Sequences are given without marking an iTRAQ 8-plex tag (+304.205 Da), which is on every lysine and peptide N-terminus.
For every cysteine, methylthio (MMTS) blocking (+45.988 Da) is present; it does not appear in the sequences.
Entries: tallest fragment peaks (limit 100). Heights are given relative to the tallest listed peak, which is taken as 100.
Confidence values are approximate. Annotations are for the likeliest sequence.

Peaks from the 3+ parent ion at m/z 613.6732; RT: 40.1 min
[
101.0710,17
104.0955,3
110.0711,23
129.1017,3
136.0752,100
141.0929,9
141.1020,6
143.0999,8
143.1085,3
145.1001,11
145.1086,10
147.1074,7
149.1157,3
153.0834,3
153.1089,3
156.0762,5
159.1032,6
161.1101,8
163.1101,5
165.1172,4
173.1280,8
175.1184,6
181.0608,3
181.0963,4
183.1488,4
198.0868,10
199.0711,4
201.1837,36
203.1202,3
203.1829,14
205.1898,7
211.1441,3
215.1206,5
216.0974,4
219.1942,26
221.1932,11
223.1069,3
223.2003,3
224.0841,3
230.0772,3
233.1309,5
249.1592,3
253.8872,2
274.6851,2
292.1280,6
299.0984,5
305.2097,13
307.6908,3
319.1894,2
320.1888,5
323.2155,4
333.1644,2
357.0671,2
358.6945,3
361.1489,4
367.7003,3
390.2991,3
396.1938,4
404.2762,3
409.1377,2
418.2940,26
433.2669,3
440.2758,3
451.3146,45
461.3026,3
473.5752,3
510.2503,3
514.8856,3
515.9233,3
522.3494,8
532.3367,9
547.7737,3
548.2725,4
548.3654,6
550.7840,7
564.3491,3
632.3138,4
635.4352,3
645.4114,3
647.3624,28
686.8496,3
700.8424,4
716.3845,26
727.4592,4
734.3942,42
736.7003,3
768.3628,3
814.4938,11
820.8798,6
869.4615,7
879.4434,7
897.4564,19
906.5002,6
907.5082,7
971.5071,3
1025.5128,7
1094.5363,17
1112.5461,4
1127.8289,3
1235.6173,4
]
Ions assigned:
451.31,y(1) +K
307.69,y(2)++ +Y
727.46,y(3) +I
814.49,y(4) +S
418.29,b(1) +I
532.34,b(2) +N
647.36,b(3) +D
734.39,b(4) +S
897.46,b(5) +Y
1025.51,b(6) +Q
1112.55,b(7) +S
716.38,b(4)-H2O
879.44,b(5)-H2O
1094.54,b(7)-H2O
390.30,a(1)
869.46,a(5)
198.09,internal QS-H2O
216.10,internal QS
230.08,internal ND
292.13,internal YQ
101.07,immonium Q
136.08,immonium Y
305.21,tag ion
Matches:
1. INDSYQSIYK [near certain]
Modifications: only the fixed ones | Calculated monoisotopic mass: 1838.0035 Da | Cleavages seen: 9 of 9 | Order not shown by the fragments: none

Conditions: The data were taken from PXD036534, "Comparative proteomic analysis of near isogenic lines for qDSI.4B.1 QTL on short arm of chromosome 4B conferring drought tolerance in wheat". Origin (species): Triticum aestivum. Conditions of this sample: strain: near-isogenic line pair qDSI.4B.1-8; material: flag leaf; time: 7 days after anthesis; fraction: 8. Protein digestion was performed with trypsin. Tandem mass spectra were obtained on Q Exactive HF.